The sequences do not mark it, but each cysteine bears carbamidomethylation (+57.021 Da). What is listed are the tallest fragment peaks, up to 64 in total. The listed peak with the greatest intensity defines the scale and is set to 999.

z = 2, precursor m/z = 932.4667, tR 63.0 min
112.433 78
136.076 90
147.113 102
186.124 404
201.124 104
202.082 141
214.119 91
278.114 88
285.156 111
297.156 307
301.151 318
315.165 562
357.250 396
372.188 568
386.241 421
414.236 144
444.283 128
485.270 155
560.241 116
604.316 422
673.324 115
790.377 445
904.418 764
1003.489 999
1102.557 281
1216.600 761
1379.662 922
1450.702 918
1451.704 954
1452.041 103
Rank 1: ISNVAYNVVNGECSPIK (0.99)
PTMs: only the fixed ones
Calculated mass: 1862.9196 Da
Error: -0.4 ppm
Matched intensity: 96%
Neutral mass: 1862.919 Da
Annotated peaks: y1 at 147.113 | y3 at 357.250 | y4 at 444.283 | y5 at 604.316 | y7 at 790.377 | y8 at 904.418 | y9 at 1003.489 | y10 at 1102.557 | y11 at 1216.600 | y12 at 1379.662 | y13 at 1450.702 | b2 at 201.124 | b3 at 315.165 | b4 at 414.236 | b5 at 485.270 | b3-H2O at 297.156 | a4 at 386.241 | internal NV-CO at 186.124 | internal SN at 202.082 | internal NV at 214.119 | internal YN at 278.114 | internal NVA at 285.156 | internal SNV at 301.151 | internal SNVA at 372.188 | immonium Y at 136.076 | y13 M+1 at 1451.704

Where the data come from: Sample source (organism): Solanum lycopersicum. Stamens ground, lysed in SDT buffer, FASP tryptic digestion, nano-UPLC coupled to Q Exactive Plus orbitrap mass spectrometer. Recorded for this sample: strain: Micro-Tom; material: stamens from 10 mm floral buds. enzyme=trypsin.